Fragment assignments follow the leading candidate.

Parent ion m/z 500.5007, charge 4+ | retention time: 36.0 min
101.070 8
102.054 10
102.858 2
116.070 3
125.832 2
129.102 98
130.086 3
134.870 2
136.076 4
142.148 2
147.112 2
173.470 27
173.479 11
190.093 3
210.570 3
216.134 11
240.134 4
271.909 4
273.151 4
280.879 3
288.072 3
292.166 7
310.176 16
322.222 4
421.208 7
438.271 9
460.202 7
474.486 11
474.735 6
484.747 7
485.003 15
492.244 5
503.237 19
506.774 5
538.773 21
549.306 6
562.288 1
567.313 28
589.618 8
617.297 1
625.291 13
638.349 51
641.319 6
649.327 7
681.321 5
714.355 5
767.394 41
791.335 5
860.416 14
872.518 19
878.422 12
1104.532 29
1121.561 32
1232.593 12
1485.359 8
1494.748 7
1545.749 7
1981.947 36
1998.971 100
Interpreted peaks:
1998.971 precursor
129.102 y1-H2O
638.349 y5
767.394 y6
1104.532 b9
567.313 y4
503.237 b8++
310.176 y2
878.422 y7-NH3
1232.593 b10
216.134 b2
102.054 imm(E)
438.271 y3
101.070 imm(Q)
460.202 b4
292.166 y2-H2O
649.327 y10++
421.208 b7-NH3++
549.306 y4-H2O
681.321 b11++
492.244 int. AEKY
136.076 imm(Y)
130.086 y1-NH3
147.112 y1
Proposed sequence: SKEDIERM[+15.9949]VQEAEKYK
Conf.: 0.99
Calculated mass: 1997.9728 Da
Precursor error: +0.4 ppm
Share of listed intensity explained: 62%
Backbone bonds with an ion: 11 of 15
Precursor neutral mass: 1997.974 Da

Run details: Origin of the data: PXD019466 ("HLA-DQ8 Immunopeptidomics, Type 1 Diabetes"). The material is from Homo sapiens. Sample details: material: B lymphoblastoid cells (EBV-transformed), HLA-DQ8 immunopurified peptides; extract: anti-HLA-DQ immunoaffinity, acid elution. Was there a digestion step? No, the peptides were measured without protease treatment. These spectra were measured on Orbitrap Fusion.